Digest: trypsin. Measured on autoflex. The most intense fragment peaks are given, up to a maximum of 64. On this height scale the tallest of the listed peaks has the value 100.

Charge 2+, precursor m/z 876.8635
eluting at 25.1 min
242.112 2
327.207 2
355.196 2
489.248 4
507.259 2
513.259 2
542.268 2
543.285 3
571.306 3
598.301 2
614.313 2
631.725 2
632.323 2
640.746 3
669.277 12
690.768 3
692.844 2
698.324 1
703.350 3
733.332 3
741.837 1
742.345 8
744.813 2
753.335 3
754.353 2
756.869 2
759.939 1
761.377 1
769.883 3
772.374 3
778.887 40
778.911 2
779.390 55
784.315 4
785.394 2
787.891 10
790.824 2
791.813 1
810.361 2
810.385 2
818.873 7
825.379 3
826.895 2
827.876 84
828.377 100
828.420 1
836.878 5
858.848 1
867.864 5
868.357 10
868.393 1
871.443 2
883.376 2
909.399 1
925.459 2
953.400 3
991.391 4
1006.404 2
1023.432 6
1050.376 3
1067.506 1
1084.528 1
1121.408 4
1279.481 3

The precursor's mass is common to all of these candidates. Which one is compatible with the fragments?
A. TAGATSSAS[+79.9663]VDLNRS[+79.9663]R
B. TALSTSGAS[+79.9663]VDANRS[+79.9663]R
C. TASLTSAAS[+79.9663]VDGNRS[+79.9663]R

Choose C, TASLTSAAS[+79.9663]VDGNRS[+79.9663]R.

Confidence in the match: 99%
Peak labels: 828.377 = prec-H3PO4(2+) isotope, 827.876 = prec-H3PO4(2+), 669.277 = y5, 868.357 = prec-NH3(2+), 1023.432 = y9-H3PO4, 867.864 = prec-H2O(2+), 784.315 = y6, 1121.408 = y9, 571.306 = y5-H3PO4, 1050.376 = y8, 772.374 = b9-H3PO4, 1279.481 = y11, 703.350 = b8, 690.768 = y12(2+), 355.196 = b4-H2O, 631.725 = y11-NH3(2+), 871.443 = b10-H3PO4, 883.376 = y7, 790.824 = y14(2+), 242.112 = b3-H2O, 614.313 = b7-H2O, 632.323 = b7, 785.394 = y7-H3PO4, 698.324 = y13-H3PO4(2+), 741.837 = y14-H3PO4(2+)